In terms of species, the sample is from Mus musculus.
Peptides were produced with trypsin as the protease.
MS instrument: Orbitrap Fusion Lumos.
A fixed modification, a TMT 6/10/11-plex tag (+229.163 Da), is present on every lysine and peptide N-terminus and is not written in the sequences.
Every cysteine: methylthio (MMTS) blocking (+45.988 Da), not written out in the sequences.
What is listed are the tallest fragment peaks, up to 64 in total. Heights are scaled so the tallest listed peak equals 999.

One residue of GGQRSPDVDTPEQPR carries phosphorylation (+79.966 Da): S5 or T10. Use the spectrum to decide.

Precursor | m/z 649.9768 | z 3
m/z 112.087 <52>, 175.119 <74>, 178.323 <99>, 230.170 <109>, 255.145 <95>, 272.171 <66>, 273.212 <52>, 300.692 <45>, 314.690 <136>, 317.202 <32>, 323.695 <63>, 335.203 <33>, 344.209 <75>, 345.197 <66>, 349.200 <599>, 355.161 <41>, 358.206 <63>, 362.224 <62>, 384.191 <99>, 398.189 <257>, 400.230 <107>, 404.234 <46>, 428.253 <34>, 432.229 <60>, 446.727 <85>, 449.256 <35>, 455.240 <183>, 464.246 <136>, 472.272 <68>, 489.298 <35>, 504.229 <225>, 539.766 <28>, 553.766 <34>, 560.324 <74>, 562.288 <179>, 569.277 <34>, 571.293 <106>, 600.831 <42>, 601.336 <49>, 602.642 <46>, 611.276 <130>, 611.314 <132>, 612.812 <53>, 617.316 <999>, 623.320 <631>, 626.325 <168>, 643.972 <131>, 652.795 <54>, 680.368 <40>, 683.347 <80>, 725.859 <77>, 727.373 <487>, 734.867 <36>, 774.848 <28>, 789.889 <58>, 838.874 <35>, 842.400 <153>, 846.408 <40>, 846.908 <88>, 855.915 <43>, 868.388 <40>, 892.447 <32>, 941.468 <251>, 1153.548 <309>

Looking at b5++ at 398.189, y6 at 727.373 and y10 at 1153.548, the match is with S5, not with T10. The residue carrying it is S5: GGQRS[+79.9663]PDVDTPEQPR.

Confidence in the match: 99%
Matched peaks: 112.087 -> immonium R-NH3, 175.119 -> y1, 230.170 -> whole tag, 255.145 -> y2-NH3, 272.171 -> y2, 314.690 -> b4++, 344.209 -> b2, 349.200 -> b5-H3PO4++, 355.161 -> PEQ internal, 398.189 -> b5++, 400.230 -> y3, 455.240 -> b3-NH3, 472.272 -> b3, 504.229 -> b7++, 553.766 -> b8++, 562.288 -> b9-H3PO4++, 611.276 -> b9++, 612.812 -> b10-H3PO4++, 617.316 -> parent-H3PO4+++, 626.325 -> y5, 643.972 -> parent-H2O+++, 652.795 -> b10-H2O++, 725.859 -> b12-H3PO4++, 727.373 -> y6, 774.848 -> b12++, 789.889 -> b13-H3PO4++, 838.874 -> b13++, 842.400 -> y7, 941.468 -> y8, 1153.548 -> y10